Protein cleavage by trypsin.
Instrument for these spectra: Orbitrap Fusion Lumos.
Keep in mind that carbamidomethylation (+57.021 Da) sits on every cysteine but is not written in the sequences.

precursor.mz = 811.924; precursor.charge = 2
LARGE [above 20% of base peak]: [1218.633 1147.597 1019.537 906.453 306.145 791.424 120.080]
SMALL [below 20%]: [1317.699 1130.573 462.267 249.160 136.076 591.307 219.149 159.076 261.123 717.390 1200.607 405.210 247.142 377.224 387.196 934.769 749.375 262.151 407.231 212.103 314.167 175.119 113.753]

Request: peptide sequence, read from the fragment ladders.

Neutral mass 1621.833 Da (precursor m/z 811.924, 2+).

From the C-terminus, the y series, with water plus one proton (19.018) as its origin:
y1 175.119: +156.101 = R
y2 262.151: +87.032 = S
y4 462.267: +200.116 = a gap that could be L/I + S, or T + V
y5 591.307: +129.040 = E
y7 791.424: +200.117 = a gap that could be L/I + S, or T + V
y8 906.453: +115.029 = D
y9 1019.537: +113.084 = L/I
y10 1147.597: +128.060 = Q
y11 1218.633: +71.036 = A
y12 1317.699: +99.066 = V
From the last y ion to the intact peptide (MH+): 305.14 = unidentified residues

b fragments, read from the N-terminus, starting with one proton (1.007):
b2 159.076: +158.069 = a gap that could be A + S, or G + T
b3 306.145: +147.069 = F
b4 405.210: +99.065 = V
b ion 717.390: +312.180 = unidentified residues

Combined: [gap 158.069]FVAQLD[gap 200.117]E[gap 200.116]SR. These steps give only the mass of each gap. Any L could be I.

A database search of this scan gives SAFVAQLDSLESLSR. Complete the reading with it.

158.069: SA, 158.069 by calculation
200.117: SL, 200.116 by calculation
200.116: SL, 200.116 by calculation
Calculated mass 1621.831 Da; observed 1621.833 Da.

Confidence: very strong, 99%
What each peak is: 120.080 [immonium F] | 159.076 [b_2] | 175.119 [y_1] | 219.149 [FV-CO internal] | 247.142 [FV internal] | 262.151 [y_2] | 306.145 [b_3] | 405.210 [b_4] | 462.267 [y_4] | 591.307 [y_5] | 717.390 [b_7] | 791.424 [y_7] | 906.453 [y_8] | 1019.537 [y_9] | 1130.573 [y_10-NH3] | 1147.597 [y_10] | 1218.633 [y_11] | 1317.699 [y_12]